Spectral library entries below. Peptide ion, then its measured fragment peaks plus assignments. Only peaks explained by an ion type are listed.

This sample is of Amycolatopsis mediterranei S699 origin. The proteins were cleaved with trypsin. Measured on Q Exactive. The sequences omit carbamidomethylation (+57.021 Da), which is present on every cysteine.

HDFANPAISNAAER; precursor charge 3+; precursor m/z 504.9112
110.071 15 immonium H
120.081 4 immonium F
141.102 3 internal-PA-28
158.092 3 y1-17
169.097 4 internal-PA
175.119 15 y1
201.124 3 internal-IS
202.082 2 internal-SN
212.103 2 internal-NP
253.093 7 b2
273.120 3 internal-SNA
293.125 5 b5^2+
341.650 6 b6^2+
375.195 5 y3
377.170 2 b7^2+
382.150 2 b3-18
400.161 5 b3
446.235 8 y4
471.197 10 b4
543.252 3 y5-17
557.245 4 a5
560.277 13 y5
567.232 2 b5-18
585.241 100 b5
630.285 2 y6-17
647.310 54 y6
725.339 3 a7
736.303 4 b7-17
743.368 5 y7-17
753.332 17 b7
760.394 54 y7
831.431 6 y8
ID confidence: 0.99

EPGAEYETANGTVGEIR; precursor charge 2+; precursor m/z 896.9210
129.065 10 internal-GA
175.118 10 y1
209.092 11 b2-18
258.108 33 internal-GAE
288.202 14 y2
337.149 79 b4-18
466.191 100 b5-18
474.263 28 y4
573.331 7 y5
629.255 14 b6-18
674.382 9 y6
731.400 34 y7
845.444 53 y8
916.487 47 y9
1017.532 91 y10
1146.582 71 y11
1309.636 69 y12
ID confidence: 0.99

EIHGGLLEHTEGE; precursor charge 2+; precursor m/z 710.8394
110.071 100 immonium H
195.087 10 internal-HG
205.081 11 y2
215.139 30 a2
231.098 18 internal-TE
239.113 5 internal-HT
316.113 5 y3-18
362.181 29 b3-18
380.192 44 b3
435.172 6 y4
437.212 10 b4
484.751 13 b9-18^2+
493.756 10 b9^2+
494.235 8 b5
535.274 19 b10-18^2+
544.280 11 b10^2+
554.221 12 y5-18
572.228 20 y5
580.768 27 y11-18^2+
589.307 9 b6-18
589.773 64 y11^2+
599.793 17 b11-18^2+
607.319 30 b6
608.797 10 b11^2+
628.308 14 b12-18^2+
637.308 6 b12^2+
701.271 9 y6
701.832 28 parent-18^2+
720.401 6 b7
814.361 10 y7
831.431 13 b8-18
849.439 22 b8
984.457 14 y9
986.502 9 b9
1023.469 16 y10-18
1041.483 43 y10
1178.532 13 y11
ID confidence: 0.99

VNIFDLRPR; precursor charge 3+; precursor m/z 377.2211
86.097 93 immonium L/I
87.055 2 immonium N
88.040 2 immonium D
112.087 3 immonium R-17
120.081 11 immonium F
175.119 8 y1
186.124 2 a2
197.092 9 b2-17
200.139 33 internal-NI-28
214.118 22 b2
214.640 2 y3^2+
228.134 8 internal-NI
255.145 2 y2-17
262.669 2 y4-17^2+
271.181 100 y4^2+
272.170 17 y2
328.697 9 y5^2+
402.229 23 y6^2+
411.246 2 y3-17
458.771 30 y7^2+
459.273 30 y7^2+ M+1
507.280 30 y8-17^2+
515.793 36 y8^2+
516.294 46 y8^2+ M+1
524.329 7 y4-17
541.358 9 y4
639.354 11 y5-17
656.380 7 y5
786.424 14 y6-17
803.453 10 y6
ID confidence: 0.99

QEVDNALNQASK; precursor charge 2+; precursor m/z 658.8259
101.071 22 a1
129.102 51 y1-18
130.086 11 y1-17
147.112 47 y1
215.102 11 internal-VD
228.134 28 internal-LN
230.113 61 a2
234.144 100 y2
240.097 40 b2-18
241.081 36 b2-17
243.107 11 internal-NQ
258.107 76 b2
301.112 13 internal-DNA
305.181 46 y3
329.144 12 internal-VDN
339.164 22 b3-18
340.150 25 b3-17
357.175 30 b3
433.238 13 y4
454.191 10 b4-18
547.281 77 y5
639.267 21 b6-18
731.398 34 y7
845.438 23 y8
960.475 49 y9
1059.542 14 y10
ID confidence: 0.99

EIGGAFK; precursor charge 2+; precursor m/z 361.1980
84.045 10 immonium E-18
84.081 13 immonium K-17
86.097 74 immonium L/I
87.056 3 internal-GG-28
102.055 8 a1
115.050 6 internal-GG
120.081 94 immonium F
129.066 26 internal-GA
129.102 21 y1-18
130.086 12 y1-17
147.113 32 y1
186.088 10 internal-GGA
215.139 43 a2
225.124 16 b2-18
240.135 3 y5^2+
282.146 7 b3-18
294.181 32 y2
339.167 11 b4-18
365.217 11 y3
422.239 9 y4
479.262 100 y5
ID confidence: 0.99